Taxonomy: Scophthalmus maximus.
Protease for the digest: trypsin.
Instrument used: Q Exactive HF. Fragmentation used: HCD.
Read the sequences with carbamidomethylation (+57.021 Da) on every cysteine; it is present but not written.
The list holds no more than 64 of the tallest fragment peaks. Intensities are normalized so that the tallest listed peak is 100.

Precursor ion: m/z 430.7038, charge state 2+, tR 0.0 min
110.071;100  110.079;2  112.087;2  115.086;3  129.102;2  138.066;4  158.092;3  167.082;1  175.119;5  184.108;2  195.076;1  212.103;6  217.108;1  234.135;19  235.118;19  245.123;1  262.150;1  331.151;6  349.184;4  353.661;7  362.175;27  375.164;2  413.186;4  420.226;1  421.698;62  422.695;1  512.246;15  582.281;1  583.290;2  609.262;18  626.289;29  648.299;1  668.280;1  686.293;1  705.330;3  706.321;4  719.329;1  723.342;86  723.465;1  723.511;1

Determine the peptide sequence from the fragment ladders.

Precursor (2+) at m/z 430.7038: neutral mass 859.393 Da.

y ions in order from the C-terminus, measured from water plus a proton (19.018):
y1 175.119: +156.101 = R
y2 262.150: +87.031 = S
y3 349.184: +87.034 = S
y4 512.246: +163.062 = Y
y5 626.289: +114.043 = N
y6 723.342: +97.053 = P
Delta mass, final y ion to intact peptide (MH+): 137.06 = H

From the N-terminus, the b series, with one proton (1.007) as its origin:
b2 235.118: +234.111 = possibly A + Y, or F + S, or H + P (order not shown)
b? 686.293: +451.175 = an open gap
Difference between MH+ less water and the last b ion: 156.10 = R

HPNYSSR matches; calculated mass 859.394 Da.

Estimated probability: 0.99
Fragment assignments:
110.071,imm H
112.087,imm R-NH3
158.092,y1-NH3
175.119,y1
184.108,internal PN-CO
212.103,internal PN
217.108,b2-H2O
235.118,b2
245.123,y2-NH3
262.150,y2
331.151,b3-H2O
349.184,y3
353.661,y6-NH3²⁺
362.175,y6²⁺
375.164,internal PNY
421.698,prec-H2O²⁺
512.246,y4
609.262,y5-NH3
626.289,y5
668.280,b6-H2O
686.293,b6
705.330,y6-H2O
706.321,y6-NH3
723.342,y6